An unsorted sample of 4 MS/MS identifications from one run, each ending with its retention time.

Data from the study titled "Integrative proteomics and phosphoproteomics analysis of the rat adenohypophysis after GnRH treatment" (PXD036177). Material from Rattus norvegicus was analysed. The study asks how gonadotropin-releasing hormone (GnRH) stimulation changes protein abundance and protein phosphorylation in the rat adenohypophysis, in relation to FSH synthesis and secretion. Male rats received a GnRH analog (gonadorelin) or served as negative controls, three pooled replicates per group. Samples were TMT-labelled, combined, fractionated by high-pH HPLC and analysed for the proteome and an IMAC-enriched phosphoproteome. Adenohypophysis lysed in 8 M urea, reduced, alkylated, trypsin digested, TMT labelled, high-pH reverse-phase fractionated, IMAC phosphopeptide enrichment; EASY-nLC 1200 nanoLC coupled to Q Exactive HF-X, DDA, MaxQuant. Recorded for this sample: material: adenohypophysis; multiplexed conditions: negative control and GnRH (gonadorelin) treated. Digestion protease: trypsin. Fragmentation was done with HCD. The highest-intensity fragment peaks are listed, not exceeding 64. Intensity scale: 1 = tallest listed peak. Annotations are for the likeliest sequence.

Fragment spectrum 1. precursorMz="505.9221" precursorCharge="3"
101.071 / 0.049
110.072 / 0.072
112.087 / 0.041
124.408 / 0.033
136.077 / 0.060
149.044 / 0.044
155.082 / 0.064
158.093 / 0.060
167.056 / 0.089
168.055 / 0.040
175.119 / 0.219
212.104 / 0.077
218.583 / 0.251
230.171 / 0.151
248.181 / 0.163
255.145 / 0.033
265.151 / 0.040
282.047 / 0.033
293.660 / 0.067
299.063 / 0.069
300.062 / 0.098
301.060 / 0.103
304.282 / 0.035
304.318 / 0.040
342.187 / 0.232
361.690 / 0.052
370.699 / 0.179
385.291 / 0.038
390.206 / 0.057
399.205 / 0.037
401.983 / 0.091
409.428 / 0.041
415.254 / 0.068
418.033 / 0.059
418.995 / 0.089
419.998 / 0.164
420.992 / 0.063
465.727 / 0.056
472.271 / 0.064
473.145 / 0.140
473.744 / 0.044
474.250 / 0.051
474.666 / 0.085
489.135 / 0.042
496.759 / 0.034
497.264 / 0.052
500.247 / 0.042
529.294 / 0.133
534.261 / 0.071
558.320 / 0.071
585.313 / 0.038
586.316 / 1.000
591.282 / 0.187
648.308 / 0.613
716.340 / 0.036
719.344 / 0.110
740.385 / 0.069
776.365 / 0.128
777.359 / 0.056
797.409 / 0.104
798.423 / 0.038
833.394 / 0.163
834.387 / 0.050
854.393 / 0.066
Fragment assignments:
101.071 → Imm-Q
112.087 → Imm-R-NH3
155.082 → int. GP
158.093 → y1-NH3
175.119 → y1
212.104 → int. GGP
230.171 → whole tag
390.206 → y3
415.254 → b3
465.727 → y11++
472.271 → b4
500.247 → prec-NH3+++
529.294 → b5
534.261 → y5
558.320 → a6
586.316 → b6
591.282 → y6
648.308 → y7
719.344 → y8
740.385 → b8
776.365 → y9
797.409 → b9
833.394 → y10
Interpretation: [+229.1629]-GGAGGGPGGAGGGSSQR - near certain
RT (min): 6.9

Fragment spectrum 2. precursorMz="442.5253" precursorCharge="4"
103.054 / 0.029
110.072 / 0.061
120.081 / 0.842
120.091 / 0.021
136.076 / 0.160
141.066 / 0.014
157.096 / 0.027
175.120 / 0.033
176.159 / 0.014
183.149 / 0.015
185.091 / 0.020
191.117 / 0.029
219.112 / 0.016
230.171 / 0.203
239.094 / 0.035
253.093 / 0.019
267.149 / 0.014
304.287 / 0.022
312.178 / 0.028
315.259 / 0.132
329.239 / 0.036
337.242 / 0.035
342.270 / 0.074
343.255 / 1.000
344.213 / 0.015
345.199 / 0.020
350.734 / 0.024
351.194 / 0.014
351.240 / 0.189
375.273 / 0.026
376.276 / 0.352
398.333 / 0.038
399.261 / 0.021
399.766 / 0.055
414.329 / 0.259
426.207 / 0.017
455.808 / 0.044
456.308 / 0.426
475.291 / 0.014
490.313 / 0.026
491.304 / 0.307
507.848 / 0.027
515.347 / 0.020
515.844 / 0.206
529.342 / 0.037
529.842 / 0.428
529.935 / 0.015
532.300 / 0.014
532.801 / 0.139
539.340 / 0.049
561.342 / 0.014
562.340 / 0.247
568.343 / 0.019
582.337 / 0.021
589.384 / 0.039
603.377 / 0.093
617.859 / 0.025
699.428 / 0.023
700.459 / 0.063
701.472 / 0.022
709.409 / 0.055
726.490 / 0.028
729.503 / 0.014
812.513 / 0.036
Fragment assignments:
120.081 → Imm-F
191.117 → int. FA-CO
219.112 → int. FA
230.171 → whole tag
344.213 → b1
351.240 → b2++
376.276 → y1
399.766 → b3++
456.308 → b4++
475.291 → y8+++
491.304 → y2
529.842 → b5++
562.340 → y3
603.377 → b6++
701.472 → b2
709.409 → y4
Interpretation: [+229.1629]-NK[+229.1629]PLFFADK[+229.1629] - near certain
RT (min): 41.7

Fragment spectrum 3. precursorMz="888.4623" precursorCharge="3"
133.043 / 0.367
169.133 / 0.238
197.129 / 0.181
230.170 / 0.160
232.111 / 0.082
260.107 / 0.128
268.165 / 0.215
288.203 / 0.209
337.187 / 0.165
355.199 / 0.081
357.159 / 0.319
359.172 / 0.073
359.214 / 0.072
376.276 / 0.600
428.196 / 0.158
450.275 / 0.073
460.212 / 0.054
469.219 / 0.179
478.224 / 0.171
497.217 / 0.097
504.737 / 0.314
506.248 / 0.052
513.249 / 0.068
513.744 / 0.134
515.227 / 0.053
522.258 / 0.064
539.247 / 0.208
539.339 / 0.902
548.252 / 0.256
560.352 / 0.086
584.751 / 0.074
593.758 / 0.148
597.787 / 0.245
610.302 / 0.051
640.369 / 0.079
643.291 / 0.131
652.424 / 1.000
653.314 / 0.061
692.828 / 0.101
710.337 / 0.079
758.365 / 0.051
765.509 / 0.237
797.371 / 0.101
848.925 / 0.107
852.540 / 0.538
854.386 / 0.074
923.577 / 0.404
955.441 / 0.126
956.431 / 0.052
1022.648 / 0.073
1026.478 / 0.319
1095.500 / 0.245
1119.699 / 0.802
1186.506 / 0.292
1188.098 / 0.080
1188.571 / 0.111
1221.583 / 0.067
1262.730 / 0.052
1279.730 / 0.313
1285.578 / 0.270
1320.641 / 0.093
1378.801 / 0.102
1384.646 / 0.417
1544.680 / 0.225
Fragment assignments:
133.043 → Imm-C(cam)
169.133 → int. PV-CO
197.129 → int. PV
230.170 → whole tag
232.111 → int. C[+57.0215]V-CO
260.107 → int. C[+57.0215]V
268.165 → int. PVA
355.199 → int. PVAS
357.159 → int. VC[+57.0215]P
359.214 → b1
376.276 → y1
428.196 → int. C[+57.0215]PVA
506.248 → b2
539.339 → y2
560.352 → y8++
640.369 → y9++
652.424 → y3
653.314 → b3
710.337 → b4
765.509 → y4
797.371 → b5
852.540 → y5
854.386 → b6
923.577 → y6
955.441 → b7
1022.648 → y7
1026.478 → b8
1119.699 → y8
1186.506 → b9
1221.583 → b10-CH4SO
1279.730 → y9
1285.578 → b10
1320.641 → b11-CH4SO
1378.801 → y10
1384.646 → b11
1544.680 → b12
Interpretation: [+229.1629]-EM[+15.9949]FGSGTAC[+57.0215]VVC[+57.0215]PVASILYK[+229.1629] - near certain
RT (min): 49.9

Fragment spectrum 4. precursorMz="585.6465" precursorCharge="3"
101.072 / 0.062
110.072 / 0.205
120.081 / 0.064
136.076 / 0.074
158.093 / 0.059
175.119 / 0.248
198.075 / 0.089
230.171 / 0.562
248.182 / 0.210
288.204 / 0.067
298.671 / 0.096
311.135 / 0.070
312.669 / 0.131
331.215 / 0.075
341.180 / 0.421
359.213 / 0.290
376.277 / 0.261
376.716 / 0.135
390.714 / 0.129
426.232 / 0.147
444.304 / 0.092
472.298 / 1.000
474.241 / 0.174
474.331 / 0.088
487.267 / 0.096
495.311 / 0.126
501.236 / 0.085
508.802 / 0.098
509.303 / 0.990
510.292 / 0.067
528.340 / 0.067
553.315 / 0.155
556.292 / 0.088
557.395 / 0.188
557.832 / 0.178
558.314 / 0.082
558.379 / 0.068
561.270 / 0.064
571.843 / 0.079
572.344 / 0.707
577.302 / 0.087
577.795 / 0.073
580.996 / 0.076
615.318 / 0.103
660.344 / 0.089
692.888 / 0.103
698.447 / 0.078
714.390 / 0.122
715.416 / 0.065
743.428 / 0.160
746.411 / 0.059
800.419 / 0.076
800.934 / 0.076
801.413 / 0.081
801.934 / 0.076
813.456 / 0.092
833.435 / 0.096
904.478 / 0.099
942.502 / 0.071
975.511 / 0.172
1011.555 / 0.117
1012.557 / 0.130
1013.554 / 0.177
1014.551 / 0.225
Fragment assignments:
101.072 → Imm-Q
110.072 → Imm-H
158.093 → y1-NH3
175.119 → y1
230.171 → whole tag
288.204 → y2
312.669 → b3++
331.215 → a1
341.180 → b4++
359.213 → b1
390.714 → b5++
426.232 → b6++
487.267 → b2
746.411 → y6
833.435 → y7
904.478 → y8
975.511 → y9
Interpretation: [+229.1629]-EQHGVAASSLEELR - near certain
RT (min): 25.5